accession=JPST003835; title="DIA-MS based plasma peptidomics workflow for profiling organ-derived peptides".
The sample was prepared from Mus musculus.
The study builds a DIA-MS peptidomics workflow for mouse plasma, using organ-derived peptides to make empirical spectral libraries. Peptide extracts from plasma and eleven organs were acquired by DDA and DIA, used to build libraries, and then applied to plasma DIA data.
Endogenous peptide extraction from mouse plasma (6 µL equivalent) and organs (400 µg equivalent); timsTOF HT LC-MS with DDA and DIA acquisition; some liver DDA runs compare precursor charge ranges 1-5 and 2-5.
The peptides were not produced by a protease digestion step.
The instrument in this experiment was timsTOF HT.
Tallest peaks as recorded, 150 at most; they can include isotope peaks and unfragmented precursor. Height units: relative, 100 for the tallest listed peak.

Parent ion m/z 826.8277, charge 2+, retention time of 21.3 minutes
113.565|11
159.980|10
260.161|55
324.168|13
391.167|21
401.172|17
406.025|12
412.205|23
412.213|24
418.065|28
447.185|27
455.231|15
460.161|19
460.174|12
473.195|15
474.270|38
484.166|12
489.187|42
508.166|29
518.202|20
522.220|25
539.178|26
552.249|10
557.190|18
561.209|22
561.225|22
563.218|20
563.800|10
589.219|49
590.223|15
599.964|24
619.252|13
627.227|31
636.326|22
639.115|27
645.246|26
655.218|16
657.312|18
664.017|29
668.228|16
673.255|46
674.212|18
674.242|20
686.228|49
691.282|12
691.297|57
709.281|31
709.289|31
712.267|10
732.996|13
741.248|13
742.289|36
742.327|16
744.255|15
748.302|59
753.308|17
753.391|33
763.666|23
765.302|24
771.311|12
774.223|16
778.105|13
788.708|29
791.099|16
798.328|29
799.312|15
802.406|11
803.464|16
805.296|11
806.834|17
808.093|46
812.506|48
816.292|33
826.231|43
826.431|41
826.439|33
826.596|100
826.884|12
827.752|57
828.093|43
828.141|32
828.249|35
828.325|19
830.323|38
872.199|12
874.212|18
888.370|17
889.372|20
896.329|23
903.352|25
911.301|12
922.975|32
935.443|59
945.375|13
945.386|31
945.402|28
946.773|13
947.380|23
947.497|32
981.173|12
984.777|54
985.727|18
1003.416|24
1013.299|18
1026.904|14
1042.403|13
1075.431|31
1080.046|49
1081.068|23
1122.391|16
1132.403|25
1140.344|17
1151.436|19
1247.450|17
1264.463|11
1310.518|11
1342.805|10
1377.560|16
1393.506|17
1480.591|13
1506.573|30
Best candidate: NETDTFGPGDDDEIQ, fairly high, 90%
Formula: C67H97N17O32
Error: -4.7 ppm
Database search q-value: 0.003
Observed mass: 1651.641 Da
Residues the ladder does not order: N1-D4, P8-D10
Interpreted peaks: y2 +IQ at 260.161, y5 +DDE at 619.252, y8 +PGD at 888.370, y9 +G at 945.375, b4 at 460.161, b5 +T at 561.209, b7 +FG at 765.302, b12 at 1264.463, b13 +E at 1393.506, b14 +I at 1506.573, y10-NH3 at 1075.431, b11-NH3 at 1132.403, b12-NH3 at 1247.450